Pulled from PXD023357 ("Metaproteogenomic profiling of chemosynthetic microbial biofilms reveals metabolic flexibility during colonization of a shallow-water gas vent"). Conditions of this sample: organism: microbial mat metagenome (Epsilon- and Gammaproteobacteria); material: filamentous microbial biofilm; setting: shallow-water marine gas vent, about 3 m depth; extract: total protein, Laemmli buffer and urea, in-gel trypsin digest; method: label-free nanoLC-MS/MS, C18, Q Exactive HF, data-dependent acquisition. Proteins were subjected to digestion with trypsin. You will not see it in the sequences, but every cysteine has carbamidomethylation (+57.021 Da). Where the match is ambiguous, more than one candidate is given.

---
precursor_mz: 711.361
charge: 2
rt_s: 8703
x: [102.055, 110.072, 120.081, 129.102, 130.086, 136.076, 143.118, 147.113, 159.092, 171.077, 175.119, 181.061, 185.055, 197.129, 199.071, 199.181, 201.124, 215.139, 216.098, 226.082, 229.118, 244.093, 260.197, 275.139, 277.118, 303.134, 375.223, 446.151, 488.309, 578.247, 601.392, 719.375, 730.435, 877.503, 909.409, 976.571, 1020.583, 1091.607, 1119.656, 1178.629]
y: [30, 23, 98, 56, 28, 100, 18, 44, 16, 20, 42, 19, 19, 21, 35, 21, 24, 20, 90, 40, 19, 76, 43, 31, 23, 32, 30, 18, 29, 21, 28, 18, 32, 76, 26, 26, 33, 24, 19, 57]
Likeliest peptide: NESDVFEILDLK - 0.99
PTMs: none
Chemical formula: C63H100N14O23
Theoretical neutral mass: 1420.7086 Da
Share of listed intensity explained: 63%
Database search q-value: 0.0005
Observed mass: 1420.707 Da
Residues whose order the peaks leave open: N1-E2
Fragment ions: 147.113 is y1, 260.197 is y2, 375.223 is y3, 488.309 is y4, 601.392 is y5, 730.435 is y6, 877.503 is y7, 976.571 is y8, 1091.607 is y9, 1178.629 is y10, 244.093 is b2, 446.151 is b4, 129.102 is y1-H2O, 130.086 is y1-NH3, 226.082 is b2-H2O, 216.098 is a2, 201.124 is LD-CO internal, 229.118 is LD internal, 277.118 is FE internal, 102.055 is Imm-E, 120.081 is Imm-F